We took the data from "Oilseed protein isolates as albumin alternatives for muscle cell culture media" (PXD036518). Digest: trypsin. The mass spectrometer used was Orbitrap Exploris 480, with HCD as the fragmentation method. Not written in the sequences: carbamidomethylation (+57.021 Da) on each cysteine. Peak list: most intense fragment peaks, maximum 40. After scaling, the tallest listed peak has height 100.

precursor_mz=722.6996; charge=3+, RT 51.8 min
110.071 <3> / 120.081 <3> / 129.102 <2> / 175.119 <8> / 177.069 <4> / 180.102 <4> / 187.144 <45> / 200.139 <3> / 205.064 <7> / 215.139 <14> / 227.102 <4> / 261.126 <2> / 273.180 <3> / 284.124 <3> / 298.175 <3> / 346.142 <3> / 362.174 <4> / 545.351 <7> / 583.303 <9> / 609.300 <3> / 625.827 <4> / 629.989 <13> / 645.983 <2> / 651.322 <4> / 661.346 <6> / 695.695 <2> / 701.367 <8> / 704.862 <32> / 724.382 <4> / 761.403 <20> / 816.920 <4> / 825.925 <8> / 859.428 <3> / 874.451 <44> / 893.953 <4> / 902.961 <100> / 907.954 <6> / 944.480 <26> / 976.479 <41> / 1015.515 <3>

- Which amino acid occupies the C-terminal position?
  Arginine [R].

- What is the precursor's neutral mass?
  2165.077 Da [(m/z − 1.00728) × 3].

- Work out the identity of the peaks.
  902.961,y(17)++
187.144,a(2)
874.451,y(16)++
976.479,y(18)++
704.862,y(13)++
944.480,y(18)-CH4SO++
761.403,y(14)++
215.139,b(2)
825.925,y(15)++
701.367,p-CH4SO+++
175.119,y(1)
545.351,y(4)
205.064,internal-M(ox)G
661.346,y(12)++
625.827,y(11)++
651.322,y(18)+++
177.069,internal-M(ox)G-CO
362.174,b(3)
227.102,internal-PE
893.953,y(17)-H2O++
816.920,y(15)-H2O++
120.081,immonium F
284.124,internal-GPE
1015.515,y(9)-NH3
273.180,y(4)++
298.175,b(3)-CH4SO
859.428,y(7)-NH3
261.126,internal-LM(ox)

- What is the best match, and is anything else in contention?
  TLM(ox)GPELSAAFGVSEDTLRR
Confidence in the match: 0.99